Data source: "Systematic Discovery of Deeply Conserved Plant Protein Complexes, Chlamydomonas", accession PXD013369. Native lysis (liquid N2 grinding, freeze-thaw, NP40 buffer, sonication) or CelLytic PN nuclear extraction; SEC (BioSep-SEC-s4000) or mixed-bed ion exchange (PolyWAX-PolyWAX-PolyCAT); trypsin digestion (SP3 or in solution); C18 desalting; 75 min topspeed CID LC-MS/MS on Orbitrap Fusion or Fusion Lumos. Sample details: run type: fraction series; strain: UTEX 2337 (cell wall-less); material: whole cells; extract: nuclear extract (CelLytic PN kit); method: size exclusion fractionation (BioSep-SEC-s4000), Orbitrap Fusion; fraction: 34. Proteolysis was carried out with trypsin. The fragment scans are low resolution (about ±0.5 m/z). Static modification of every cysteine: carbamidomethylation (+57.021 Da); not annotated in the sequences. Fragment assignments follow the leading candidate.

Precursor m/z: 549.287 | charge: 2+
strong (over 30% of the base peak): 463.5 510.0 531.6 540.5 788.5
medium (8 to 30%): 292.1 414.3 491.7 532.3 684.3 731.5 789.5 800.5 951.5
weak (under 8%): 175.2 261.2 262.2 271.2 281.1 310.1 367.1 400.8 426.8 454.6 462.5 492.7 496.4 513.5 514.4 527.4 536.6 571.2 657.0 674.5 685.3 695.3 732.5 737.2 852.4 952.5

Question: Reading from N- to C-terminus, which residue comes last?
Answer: Lysine, i.e. K.

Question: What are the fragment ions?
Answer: 414.3: y4+, 527.4: y5+ +L, 674.5: y6+ +F, 731.5: y7+ +G, 788.5: y8+ +G, 463.5: y9++ +H, 310.1: b3+ +GDH, 367.1: b4+ +G, 571.2: b6+ +GF, 684.3: b7+ +L, 852.4: b9+ +PA, 951.5: b10+ +V, 292.1: b3-H2O+, 540.5: prec-H2O++, 685.3: b7+ M+1, 732.5: y7+ M+1, 789.5: y8+ M+1, 952.5: b10+ M+1

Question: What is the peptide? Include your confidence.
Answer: GDHGGFLPAVK, high

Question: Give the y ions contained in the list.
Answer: y4, y5, y6, y7, y8 and y9.

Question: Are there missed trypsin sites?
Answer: None.